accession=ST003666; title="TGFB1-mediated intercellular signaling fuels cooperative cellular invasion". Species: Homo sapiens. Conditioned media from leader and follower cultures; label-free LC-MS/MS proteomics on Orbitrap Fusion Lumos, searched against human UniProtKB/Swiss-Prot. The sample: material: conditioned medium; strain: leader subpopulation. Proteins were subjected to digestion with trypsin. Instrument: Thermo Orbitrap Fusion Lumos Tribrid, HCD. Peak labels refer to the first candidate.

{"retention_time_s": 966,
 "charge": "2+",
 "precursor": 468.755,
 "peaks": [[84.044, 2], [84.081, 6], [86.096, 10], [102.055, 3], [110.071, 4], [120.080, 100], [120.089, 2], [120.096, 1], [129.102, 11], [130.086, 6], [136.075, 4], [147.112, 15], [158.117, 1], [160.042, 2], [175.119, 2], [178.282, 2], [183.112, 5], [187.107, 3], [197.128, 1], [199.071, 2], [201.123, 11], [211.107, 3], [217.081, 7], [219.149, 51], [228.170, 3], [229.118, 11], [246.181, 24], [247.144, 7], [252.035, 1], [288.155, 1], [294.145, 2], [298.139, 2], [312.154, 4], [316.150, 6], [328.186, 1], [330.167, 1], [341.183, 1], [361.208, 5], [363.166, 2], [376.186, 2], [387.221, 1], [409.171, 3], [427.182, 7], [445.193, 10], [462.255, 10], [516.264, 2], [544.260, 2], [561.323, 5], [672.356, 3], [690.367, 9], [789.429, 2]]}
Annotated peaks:
- y1+, 147.112
- y2+, 246.181
- y3+, 361.208
- y4+, 462.255
- y5+, 561.323
- y6+, 690.367
- y7+, 789.429
- b2+, 247.144
- b3+, 376.186
- y1-H2O+, 129.102
- y1-NH3+, 130.086
- y2-H2O+, 228.170
- y6-H2O+, 672.356
- a2+, 219.149
- int VT-H2O, 183.112
- int TD-H2O, 199.071
- int VT, 201.123
- int VE-H2O, 211.107
- int TD, 217.081
- int VE, 229.118
- int VTD-H2O, 298.139
- int EVT-H2O, 312.154
- int VTD, 316.150
- int VEV, 328.186
- int EVT, 330.167
- int EVTD, 445.193
- imm E-H2O, 84.044
- imm K-NH3, 84.081
- imm E, 102.055
- imm F, 120.080
Proposed peptide: FVEVTDVK
Confidence: 99%
Elemental formula: C43H69N9O14; Backbone bonds with an ion: 7 of 7; Source protein: Fibronectin (FN1, P02751); Taxon: Homo sapiens